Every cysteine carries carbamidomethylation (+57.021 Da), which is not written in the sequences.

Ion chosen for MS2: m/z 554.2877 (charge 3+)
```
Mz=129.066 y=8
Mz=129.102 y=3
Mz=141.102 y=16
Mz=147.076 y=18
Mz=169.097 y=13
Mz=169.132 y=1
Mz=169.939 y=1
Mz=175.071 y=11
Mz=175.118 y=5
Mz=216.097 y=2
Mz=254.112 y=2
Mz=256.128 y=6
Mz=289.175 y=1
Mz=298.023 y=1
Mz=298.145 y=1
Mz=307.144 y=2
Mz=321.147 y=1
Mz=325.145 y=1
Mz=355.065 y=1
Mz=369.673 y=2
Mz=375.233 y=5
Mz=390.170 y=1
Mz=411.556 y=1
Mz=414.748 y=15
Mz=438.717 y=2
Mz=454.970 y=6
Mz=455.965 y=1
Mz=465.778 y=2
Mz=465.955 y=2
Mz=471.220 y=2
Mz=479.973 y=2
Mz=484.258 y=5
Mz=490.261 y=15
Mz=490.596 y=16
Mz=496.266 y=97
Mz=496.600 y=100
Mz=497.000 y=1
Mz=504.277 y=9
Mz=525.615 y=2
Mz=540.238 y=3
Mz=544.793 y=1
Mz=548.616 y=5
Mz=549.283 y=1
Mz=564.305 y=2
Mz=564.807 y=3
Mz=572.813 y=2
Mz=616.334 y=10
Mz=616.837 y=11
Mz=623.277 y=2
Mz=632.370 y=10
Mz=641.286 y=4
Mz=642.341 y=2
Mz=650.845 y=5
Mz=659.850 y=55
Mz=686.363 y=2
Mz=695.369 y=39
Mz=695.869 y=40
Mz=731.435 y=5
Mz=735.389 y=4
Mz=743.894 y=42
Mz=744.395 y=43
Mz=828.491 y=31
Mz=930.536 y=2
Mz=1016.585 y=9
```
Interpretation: SSPASSQSTPVKETVR
Confidence in the match: 99%
Lower-ranked matches: -
Modified residues: none
Intensity explained: 85%
Bond coverage: 11 of 15
Species: Homo sapiens
Neutral mass: 1659.841 Da
Residues the ladder does not order: Q7-T9, T14-V15
Peaks accounted for: 175.118 is y1; 375.233 is y3; 504.277 is y4; 632.370 is y5; 731.435 is y6; 828.491 is y7; 414.748 is y7^2; 572.813 is y10^2; 616.334 is y11^2; 659.850 is y12^2; 695.369 is y13^2; 743.894 is y14^2; 496.266 is y14^3; 175.071 is b2; 564.305 is y10-NH3^2; 650.845 is y12-H2O^2; 686.363 is y13-H2O^2; 735.389 is y14-NH3^2; 254.112 is b3-H2O; 147.076 is a2; 548.616 is p-NH3^3; 141.102 is PA-CO internal; 169.097 is PA internal; 216.097 is SQ internal; 256.128 is SPA internal; 471.220 is PASSQ internal; 496.600 is y14^3 isotope; 564.807 is y10-NH3^2 isotope; 616.837 is y11^2 isotope; 695.869 is y13^2 isotope; 744.395 is y14^2 isotope

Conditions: The analysed material came from Homo sapiens. The method of fragmentation was HCD.